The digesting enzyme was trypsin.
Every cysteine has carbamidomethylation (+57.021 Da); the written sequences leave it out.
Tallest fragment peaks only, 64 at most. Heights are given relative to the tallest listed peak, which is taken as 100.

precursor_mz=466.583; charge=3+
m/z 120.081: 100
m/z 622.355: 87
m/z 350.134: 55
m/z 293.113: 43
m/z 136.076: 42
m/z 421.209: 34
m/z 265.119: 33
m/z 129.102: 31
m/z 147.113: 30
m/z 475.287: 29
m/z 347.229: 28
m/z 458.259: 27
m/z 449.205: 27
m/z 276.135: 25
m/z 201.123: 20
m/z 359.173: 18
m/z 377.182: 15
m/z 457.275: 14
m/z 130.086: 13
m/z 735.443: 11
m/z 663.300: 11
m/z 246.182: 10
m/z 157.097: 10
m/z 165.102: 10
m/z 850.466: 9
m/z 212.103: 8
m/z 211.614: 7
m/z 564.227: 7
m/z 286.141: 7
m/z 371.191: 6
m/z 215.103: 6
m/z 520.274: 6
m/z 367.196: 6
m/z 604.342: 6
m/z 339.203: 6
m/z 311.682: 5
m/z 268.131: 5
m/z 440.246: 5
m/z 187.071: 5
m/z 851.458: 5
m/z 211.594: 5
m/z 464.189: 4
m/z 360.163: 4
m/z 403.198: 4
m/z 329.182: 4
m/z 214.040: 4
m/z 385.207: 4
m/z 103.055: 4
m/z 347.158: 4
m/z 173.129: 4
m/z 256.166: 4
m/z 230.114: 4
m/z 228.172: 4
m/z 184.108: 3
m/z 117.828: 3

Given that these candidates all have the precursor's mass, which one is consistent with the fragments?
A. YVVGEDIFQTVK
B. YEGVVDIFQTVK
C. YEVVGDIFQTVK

B fits best.

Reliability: 99%
Labelled peaks:
  120.081 immonium F
  129.102 y1-H2O
  130.086 y1-NH3
  136.076 immonium Y
  147.113 y1
  157.097 internal GV
  173.129 internal TV-CO
  187.071 internal EG
  201.123 internal TV
  212.103 internal QT-H2O
  215.103 internal VD
  228.172 y2-H2O
  230.114 internal QT
  246.182 y2
  256.166 internal GVV
  265.119 a2
  268.131 internal EGV-H2O
  276.135 internal FQ
  286.141 internal EGV
  293.113 b2
  311.682 y5++
  329.182 internal QTV
  347.229 y3
  350.134 b3
  359.173 internal FQT-H2O
  371.191 internal GVVD
  377.182 internal FQT
  385.207 internal EGVV
  421.209 a4
  449.205 b4
  457.275 y4-H2O
  458.259 y4-NH3
  475.287 y4
  604.342 y5-H2O
  622.355 y5
  663.300 b6
  735.443 y6
  850.466 y7